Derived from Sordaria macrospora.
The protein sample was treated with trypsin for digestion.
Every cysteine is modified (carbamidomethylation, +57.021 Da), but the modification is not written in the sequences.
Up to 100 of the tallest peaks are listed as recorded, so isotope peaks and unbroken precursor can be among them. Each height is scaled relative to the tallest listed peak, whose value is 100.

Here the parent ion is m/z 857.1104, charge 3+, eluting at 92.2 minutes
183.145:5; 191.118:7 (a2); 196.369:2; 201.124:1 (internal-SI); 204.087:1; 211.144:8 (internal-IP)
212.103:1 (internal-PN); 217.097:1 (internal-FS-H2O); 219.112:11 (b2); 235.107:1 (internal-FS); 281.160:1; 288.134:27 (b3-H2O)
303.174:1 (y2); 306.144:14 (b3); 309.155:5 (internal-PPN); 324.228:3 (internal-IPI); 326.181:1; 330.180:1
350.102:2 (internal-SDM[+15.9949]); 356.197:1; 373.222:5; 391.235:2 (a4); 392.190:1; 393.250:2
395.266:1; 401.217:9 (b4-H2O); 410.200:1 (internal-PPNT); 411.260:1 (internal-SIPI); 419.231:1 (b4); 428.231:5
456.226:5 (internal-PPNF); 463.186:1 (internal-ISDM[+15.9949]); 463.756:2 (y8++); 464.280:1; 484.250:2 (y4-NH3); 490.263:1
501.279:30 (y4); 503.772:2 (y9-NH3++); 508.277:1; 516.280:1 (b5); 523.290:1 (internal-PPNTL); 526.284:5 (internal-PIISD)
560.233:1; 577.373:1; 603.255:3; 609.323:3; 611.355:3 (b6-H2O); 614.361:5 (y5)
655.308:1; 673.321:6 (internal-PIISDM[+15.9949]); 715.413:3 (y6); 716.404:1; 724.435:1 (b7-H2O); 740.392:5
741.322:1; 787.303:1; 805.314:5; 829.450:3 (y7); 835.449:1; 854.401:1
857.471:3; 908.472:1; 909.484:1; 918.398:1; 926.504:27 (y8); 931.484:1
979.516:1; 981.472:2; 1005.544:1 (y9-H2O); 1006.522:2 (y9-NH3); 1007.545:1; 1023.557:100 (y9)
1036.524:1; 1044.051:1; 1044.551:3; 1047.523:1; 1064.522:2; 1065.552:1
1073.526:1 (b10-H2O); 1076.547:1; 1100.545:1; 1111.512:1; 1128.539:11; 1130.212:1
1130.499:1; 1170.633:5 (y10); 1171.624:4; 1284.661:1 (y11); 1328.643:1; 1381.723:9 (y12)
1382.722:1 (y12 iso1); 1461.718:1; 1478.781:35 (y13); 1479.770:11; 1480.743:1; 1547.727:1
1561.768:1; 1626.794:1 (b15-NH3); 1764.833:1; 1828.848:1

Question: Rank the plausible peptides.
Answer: AFSIPIISDM[+15.9949]PPNFPPNTLPTQR
Est. probability: 99%

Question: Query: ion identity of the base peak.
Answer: m/z 1023.557, ion y9, the last 9 residues (PPNTLPTQR), charge 1+.

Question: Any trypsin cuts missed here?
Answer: The peptide contains none.